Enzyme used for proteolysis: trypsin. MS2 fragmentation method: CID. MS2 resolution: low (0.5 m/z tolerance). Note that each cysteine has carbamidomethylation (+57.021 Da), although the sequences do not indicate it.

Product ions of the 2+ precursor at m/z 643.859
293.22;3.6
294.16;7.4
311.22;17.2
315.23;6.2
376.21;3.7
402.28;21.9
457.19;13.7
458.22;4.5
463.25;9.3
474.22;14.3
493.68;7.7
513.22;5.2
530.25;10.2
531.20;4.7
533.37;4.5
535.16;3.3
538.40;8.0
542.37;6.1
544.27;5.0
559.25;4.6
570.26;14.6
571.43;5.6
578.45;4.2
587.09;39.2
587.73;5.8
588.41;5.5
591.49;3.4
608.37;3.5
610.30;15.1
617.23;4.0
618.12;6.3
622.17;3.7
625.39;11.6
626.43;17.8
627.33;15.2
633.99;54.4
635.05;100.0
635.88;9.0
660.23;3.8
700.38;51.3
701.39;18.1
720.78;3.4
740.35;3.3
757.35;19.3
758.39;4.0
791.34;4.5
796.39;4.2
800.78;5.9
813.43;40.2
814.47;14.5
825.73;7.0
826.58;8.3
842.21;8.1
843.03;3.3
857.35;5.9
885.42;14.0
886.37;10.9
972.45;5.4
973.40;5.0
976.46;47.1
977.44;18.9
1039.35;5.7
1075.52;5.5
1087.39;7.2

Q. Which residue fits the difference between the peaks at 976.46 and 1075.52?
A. Gap 99.06: valine (V), residue mass 99.07.

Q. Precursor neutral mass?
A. It is 1285.703 Da, since (m/z − 1.00728) × 2 gives that value.

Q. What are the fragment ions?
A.
293.22 b3-H2O
294.16 b3-NH3
311.22 b3
315.23 y3
402.28 y4
457.19 b4-NH3
458.22 b4-NH3 13C
474.22 b4
513.22 y5-NH3
530.25 y5
531.20 y5 13C
538.40 y10(2+)
559.25 a5
570.26 b5-NH3
571.43 b5-NH3 13C
587.09 y11(2+) or b5
625.39 y6-H2O
635.05 parent-H2O(2+)
700.38 y7
701.39 y7 13C
740.35 b7-NH3
757.35 b7
758.39 b7 13C
796.39 y8-NH3
813.43 y8
814.47 y8 13C
885.42 b8
972.45 b9
976.46 y9
977.44 y9 13C
1075.52 y10

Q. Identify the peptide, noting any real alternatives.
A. NPVYIGLQSPAK 99%

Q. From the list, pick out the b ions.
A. b3, b4, b7, b8 and b9.

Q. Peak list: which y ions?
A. y3, y4, y5, y7, y8, y9 and y10.

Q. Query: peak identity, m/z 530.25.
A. The ion observed at m/z 530.25 is y5. It represents the last 5 residues (QSPAK), charge 1+.

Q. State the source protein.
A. Catenin beta (CGI_10013025, K1QWZ8), residues 1131 to 1142; it is shared, with other genes numbering 6.